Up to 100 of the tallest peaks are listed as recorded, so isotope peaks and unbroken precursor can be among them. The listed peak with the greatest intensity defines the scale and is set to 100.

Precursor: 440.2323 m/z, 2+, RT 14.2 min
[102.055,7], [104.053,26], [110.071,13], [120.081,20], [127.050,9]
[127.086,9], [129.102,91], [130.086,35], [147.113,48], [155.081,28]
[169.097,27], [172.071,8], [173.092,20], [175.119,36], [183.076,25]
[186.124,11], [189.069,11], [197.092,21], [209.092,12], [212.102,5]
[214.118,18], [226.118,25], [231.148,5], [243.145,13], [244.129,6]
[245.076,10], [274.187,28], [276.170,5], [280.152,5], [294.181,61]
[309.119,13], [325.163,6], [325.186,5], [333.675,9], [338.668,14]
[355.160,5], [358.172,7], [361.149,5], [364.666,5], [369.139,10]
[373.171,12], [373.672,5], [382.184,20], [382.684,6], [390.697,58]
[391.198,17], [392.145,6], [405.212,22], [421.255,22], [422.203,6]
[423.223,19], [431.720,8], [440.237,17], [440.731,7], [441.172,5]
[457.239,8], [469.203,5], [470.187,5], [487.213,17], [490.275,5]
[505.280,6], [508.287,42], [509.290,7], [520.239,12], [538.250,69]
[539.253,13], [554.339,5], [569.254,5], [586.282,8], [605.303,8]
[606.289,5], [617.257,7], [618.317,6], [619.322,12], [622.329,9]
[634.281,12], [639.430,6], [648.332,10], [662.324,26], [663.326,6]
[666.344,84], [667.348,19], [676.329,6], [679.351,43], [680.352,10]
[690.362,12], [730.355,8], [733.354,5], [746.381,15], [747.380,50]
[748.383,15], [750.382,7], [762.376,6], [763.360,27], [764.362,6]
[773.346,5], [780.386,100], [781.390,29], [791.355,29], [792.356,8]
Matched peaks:
  147.113 y1
  294.181 y2
  423.223 y3
  538.250 y4
  666.344 y5
  333.675 y5^2+
  780.386 y6
  390.697 y6^2+
  214.118 b2
  457.239 b4
  586.282 b5
  733.354 b6
  129.102 y1-18
  130.086 y1-17
  276.170 y2-18
  405.212 y3-18
  520.239 y4-18
  648.332 y5-18
  325.163 y5-17^2+
  762.376 y6-18
  763.360 y6-17
  382.184 y6-17^2+
  197.092 b2-17
  325.186 b3-17
  569.254 b5-17
  358.172 b6-18^2+
  186.124 a2
  431.720 precursor-17^2+
  243.145 internal NK
  244.129 internal KD
  245.076 internal DE
  355.160 internal KDE-18
  373.171 internal KDE
  392.145 internal DEF
  487.213 internal NKDE
  102.055 E immonium
  120.081 F immonium
  382.684 y6-17^2+ isotope
  391.198 y6^2+ isotope
  539.253 y4 isotope
  667.348 y5 isotope
  764.362 y6-17 isotope
  781.390 y6 isotope
Rank 1: VNKDEFK (secure)
Mods: none; Chemical formula: C39H62N10O13; Monoisotopic mass: 878.4498 Da; Explained intensity: 55%; Bond coverage: 6 of 6; Species: Homo sapiens; Neutral mass: 878.450 Da; Cleavage: one end was not made by the enzyme

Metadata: The sample is from Homo sapiens. Sample details: material: right atrium biopsy; clinical group: mitral valve regurgitation; fraction: 2. Proteolysis was carried out with trypsin. For these measurements the instrument was Q Exactive and fragmentation was done by HCD.